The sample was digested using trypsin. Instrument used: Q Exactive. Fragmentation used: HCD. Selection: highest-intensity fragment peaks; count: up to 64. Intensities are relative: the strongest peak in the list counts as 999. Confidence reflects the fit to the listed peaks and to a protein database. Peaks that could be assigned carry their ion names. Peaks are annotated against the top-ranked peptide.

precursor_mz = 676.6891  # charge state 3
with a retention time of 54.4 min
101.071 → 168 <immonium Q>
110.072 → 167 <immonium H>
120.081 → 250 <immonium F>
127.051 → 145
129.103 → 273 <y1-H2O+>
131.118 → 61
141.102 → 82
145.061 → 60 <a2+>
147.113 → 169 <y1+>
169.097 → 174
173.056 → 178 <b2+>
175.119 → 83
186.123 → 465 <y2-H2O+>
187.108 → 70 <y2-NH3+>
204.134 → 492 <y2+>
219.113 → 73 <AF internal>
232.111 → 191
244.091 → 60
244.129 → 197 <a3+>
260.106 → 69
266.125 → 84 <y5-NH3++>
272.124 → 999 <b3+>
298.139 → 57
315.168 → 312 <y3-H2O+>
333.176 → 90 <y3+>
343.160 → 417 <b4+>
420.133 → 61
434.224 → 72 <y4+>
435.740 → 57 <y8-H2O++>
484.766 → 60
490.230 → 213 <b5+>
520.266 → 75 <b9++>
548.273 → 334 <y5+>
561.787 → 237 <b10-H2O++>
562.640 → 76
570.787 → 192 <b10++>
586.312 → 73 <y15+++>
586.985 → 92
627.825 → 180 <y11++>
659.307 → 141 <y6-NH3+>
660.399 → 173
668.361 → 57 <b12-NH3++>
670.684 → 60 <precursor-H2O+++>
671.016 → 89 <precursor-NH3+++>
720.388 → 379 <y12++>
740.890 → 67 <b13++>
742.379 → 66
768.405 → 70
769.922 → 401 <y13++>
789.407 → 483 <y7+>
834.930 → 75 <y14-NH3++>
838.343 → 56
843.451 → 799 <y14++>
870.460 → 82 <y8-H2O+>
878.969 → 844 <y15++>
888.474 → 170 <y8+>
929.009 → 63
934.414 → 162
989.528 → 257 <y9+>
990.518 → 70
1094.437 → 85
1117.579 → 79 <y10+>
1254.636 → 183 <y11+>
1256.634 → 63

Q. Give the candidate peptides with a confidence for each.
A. GDVAFVK[+57.0215]HQTVLQNTEGK (high)